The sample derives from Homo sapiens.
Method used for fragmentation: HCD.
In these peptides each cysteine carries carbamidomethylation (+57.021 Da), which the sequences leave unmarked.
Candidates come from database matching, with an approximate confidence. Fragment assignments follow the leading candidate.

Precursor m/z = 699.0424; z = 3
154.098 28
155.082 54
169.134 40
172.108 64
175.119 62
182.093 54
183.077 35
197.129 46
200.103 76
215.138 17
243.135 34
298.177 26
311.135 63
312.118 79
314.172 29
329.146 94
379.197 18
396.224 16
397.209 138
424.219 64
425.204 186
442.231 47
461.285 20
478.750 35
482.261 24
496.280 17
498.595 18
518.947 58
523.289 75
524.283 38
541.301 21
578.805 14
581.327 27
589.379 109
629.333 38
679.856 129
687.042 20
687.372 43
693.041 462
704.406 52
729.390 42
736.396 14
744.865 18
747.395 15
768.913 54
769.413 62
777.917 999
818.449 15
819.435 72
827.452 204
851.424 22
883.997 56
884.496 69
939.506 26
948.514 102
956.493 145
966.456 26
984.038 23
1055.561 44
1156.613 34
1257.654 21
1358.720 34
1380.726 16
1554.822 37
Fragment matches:
y14 2+: 777.917
precursor-H2O 3+: 693.041
y15 2+: 827.452
b4-NH3: 425.204
y8: 956.493
y12 2+: 679.856
y5: 589.379
y17 2+: 948.514
b3: 329.146
b3-NH3: 312.118
b2: 200.103
b5-H2O: 523.289
y7: 819.435
y16 2+ iso1: 884.496
b4-H2O: 424.219
a2: 172.108
b3-H2O: 311.135
y1: 175.119
y14-H2O 2+ iso1: 769.413
y16 2+: 883.997
b2-H2O: 182.093
y14-H2O 2+: 768.913
y6: 704.406
b4: 442.231
int. VP: 197.129
y9: 1055.561
y13 2+: 729.390
int. VP-CO: 169.134
y11 2+: 629.333
y14: 1554.822
y8 2+: 478.750
b2-NH3: 183.077
y10: 1156.613
int. EI: 243.135
int. AEI: 314.172
int. PVT: 298.177
y18 2+: 984.038
y11: 1257.654
b5: 541.301
y4: 461.285
b14-H2O 2+: 744.865
int. EI-CO: 215.138
y15-H2O 2+: 818.449
y10 2+: 578.805
Match: QAEIVPVTTTVHDDKGTKR
How sure: 0.99
PTMs: none; Formula: C89H151N27O31; Calculated monoisotopic mass: 2094.1069 Da; Error: -0.7 ppm; Share of listed intensity explained: 86%; Taxon: Homo sapiens; Neutral mass: 2094.105 Da; Stretches of unproven order: G16-K18